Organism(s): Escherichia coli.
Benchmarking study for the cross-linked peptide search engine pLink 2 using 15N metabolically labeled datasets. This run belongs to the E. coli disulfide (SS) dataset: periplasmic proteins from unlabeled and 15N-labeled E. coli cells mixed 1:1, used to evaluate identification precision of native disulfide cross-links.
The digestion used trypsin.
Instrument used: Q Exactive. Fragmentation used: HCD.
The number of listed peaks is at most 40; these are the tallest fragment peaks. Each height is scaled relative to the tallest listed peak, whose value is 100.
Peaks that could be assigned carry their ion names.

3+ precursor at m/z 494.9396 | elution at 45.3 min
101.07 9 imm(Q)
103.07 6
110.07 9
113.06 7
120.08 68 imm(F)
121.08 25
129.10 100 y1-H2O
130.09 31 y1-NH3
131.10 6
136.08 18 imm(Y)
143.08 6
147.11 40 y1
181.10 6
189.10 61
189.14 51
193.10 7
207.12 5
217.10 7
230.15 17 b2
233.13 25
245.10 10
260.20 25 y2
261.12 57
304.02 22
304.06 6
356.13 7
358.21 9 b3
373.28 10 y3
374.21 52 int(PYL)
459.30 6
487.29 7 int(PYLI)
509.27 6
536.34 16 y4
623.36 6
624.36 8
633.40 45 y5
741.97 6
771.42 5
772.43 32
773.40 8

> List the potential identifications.
1) TKQPM[Oxidation]FTPYLIK (prob. 99%)

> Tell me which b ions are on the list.
b2 and b3.

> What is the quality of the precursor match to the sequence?
The computed m/z is 494.9390; the error is therefore +1.2 ppm.